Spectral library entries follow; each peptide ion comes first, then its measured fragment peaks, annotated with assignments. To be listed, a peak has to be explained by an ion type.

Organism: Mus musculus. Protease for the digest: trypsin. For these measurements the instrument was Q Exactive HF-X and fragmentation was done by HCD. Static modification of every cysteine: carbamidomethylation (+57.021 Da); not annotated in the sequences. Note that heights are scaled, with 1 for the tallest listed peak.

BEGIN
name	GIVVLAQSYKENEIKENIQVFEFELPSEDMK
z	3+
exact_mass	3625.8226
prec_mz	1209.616
   Ion m/z        int        ion
   129.102      0.162     y1-H2O
   130.086      0.058     y1-NH3
   143.117      0.067         a2
   147.113      0.107         y1
   171.113      0.148         b2
   270.181      0.500         b3
   278.154      0.205         y2
   341.255      0.084         a4
   369.250      0.411         b4
   383.266      0.114  int. VVLA
   393.181      0.081         y3
   429.161      0.109  int. PSED
   482.333      0.204         b5
   485.270      0.072  int. NEIK
   553.370      0.175         b6
   688.296      0.058     y6-H2O
   706.307      1.000         y6
   768.455      0.090         b8
   819.391      0.285         y7
   901.484      0.081      b16²⁺
   948.438      0.126         y8
   958.512      0.141      b17²⁺
  1015.052      0.112      b18²⁺
  1041.997      0.067      y17²⁺
  1070.557      0.067  b19-NH3²⁺
  1095.499      0.286         y9
  1128.620      0.079      b20²⁺
  1188.646      0.067        b11
  1203.933      0.174 precursor-NH3³⁺
  1224.544      0.144        y10
  1266.663      0.080      b22²⁺
  1348.649      0.080      y22²⁺
  1371.615      0.402        y11
  1404.723      0.068      b24²⁺
  1431.727      0.106        b13
  1461.265      0.090      b25²⁺
  1461.760      0.219    b25²⁺+i
  1470.689      0.185        y12
  1473.709      0.121      y24²⁺
  1529.221      0.064  y25-NH3²⁺
  1544.837      0.203        b14
  1573.236      0.108      y26²⁺
  1581.691      0.058    y13-NH3
  1598.726      0.137        y13
END
Probability correct: 99%

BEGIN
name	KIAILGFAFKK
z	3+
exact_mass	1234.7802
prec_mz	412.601
   Ion m/z        int        ion
   120.081      1.000      Imm-F
   129.102      0.908     y1-H2O
   130.086      0.055     y1-NH3
   147.113      0.106         y1
   157.134      0.158 int. IA-CO
   171.113      0.032    int. LG
   177.103      0.146 int. GF-CO
   185.129      0.188    int. IA
   191.119      0.054 int. FA-CO
   205.098      0.066    int. GF
   214.191      0.021         a2
   219.112      0.024    int. FA
   224.176      0.025     b2-H2O
   225.161      0.047     b2-NH3
   247.161      0.082       y4²⁺
   275.208      0.168         y2
   276.135      0.106   int. GFA
   276.171      0.134    int. FK
   296.198      0.067     b3-NH3
   298.214      0.074   int. IAI
   313.224      0.049         b3
   320.694      0.096       y5²⁺
   349.206      0.090       y6²⁺
   355.234      0.038  int. AILG
   398.314      0.151         a4
   405.749      0.064       y7²⁺
   406.924      0.068 precursor-NH3³⁺
   409.281      0.100     b4-NH3
   422.277      0.203         y3
   423.203      0.034  int. GFAF
   426.308      0.428         b4
   493.314      0.466         y4
   497.808      0.085       y9²⁺
   511.400      0.027         a5
   539.396      0.047         b5
   568.416      0.038         a6
   579.391      0.028     b6-NH3
   596.415      0.205         b6
   640.384      0.132         y5
   697.404      0.494         y6
   743.478      0.028         b7
   810.487      0.174         y7
END
Probability correct: 99%

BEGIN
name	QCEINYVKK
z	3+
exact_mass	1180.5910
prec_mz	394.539
   Ion m/z        int        ion
   101.072      0.131         a1
   102.055      0.161      Imm-E
   129.102      1.000     y1-H2O
   130.087      0.136     y1-NH3
   136.076      0.410      Imm-Y
   147.113      0.253         y1
   272.071      0.171     b2-NH3
   275.208      0.163         y2
   326.195      0.071       y5²⁺
   374.278      0.120         y3
   400.130      0.101     b3-H2O
   401.115      0.080     b3-NH3
   438.253      0.121   y7-H2O²⁺
   537.339      0.143         y4
   651.381      0.091         y5
END
Probability correct: 99%

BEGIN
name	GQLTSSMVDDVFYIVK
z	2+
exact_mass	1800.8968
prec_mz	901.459
   Ion m/z        int        ion
   120.081      0.614      Imm-F
   129.102      0.959     y1-H2O
   136.077      0.290      Imm-Y
   147.113      0.214         y1
   169.061      0.179     b2-NH3
   186.088      1.000         b2
   299.173      0.252         b3
   359.268      0.148         y3
   522.330      0.132         y4
   669.406      0.106         y5
   998.532      0.551         y8
  1097.574      0.236         y9
  1228.627      0.268        y10
  1315.656      0.248        y11
  1402.683      0.276        y12
  1503.770      0.152        y13
END
Probability correct: 99%

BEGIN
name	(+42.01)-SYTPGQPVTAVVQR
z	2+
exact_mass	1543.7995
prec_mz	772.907
   Ion m/z        int        ion
   101.071      0.117      Imm-Q
   136.076      0.361      Imm-Y
   175.120      0.186         y1
   275.103      0.382     b2-H2O
   283.140      0.729   int. PGQ
   293.114      0.136         b2
   394.160      0.164         b3
   402.246      0.106         y3
   435.261      0.067       y8²⁺
   576.331      0.332      y11²⁺
   764.405      0.602 precursor-NH3²⁺
   869.520      1.000         y8
  1054.606      0.088        y10
  1151.656      0.625        y11
END
Probability correct: 99%